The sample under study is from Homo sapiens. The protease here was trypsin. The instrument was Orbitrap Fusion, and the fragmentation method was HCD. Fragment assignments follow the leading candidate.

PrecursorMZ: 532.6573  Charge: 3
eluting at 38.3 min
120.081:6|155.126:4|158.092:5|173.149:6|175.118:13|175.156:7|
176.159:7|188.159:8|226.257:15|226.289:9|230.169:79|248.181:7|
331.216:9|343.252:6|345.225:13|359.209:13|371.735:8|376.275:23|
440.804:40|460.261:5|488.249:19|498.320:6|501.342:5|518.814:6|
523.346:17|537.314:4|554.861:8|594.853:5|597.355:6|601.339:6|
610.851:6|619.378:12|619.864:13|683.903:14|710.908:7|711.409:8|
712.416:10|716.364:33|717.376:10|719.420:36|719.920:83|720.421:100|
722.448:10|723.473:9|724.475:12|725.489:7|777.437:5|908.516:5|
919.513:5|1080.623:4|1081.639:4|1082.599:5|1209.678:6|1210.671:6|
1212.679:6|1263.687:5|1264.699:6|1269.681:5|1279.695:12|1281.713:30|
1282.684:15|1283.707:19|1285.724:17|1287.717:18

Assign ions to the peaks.
230.169 → tag ion
440.804 → y3(2+)
716.364 → b4
376.275 → y1
488.249 → b2
523.346 → y2
359.209 → b1
619.378 → y6(2+)
331.216 → a1
554.861 → y5(2+)
120.081 → immonium F
498.320 → y4(2+)
601.339 → b3
610.851 → b6(2+)
460.261 → a2
537.314 → b5(2+)

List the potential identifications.
[TMT6plex]-EELDK[TMT6plex]FK[TMT6plex], probability 99%

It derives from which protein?
Tight junction-associated protein 1 (TJAP1, Q5JTD0), residues 86 to 92.

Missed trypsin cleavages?
1 missed: after K5.

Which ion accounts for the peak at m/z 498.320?
mz=498.320; ion=y4(2+); description=the last 4 residues (DKFK), charge 2+

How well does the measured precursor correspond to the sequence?
Taking 532.6586 as the calculated m/z, the error equals -2.4 ppm.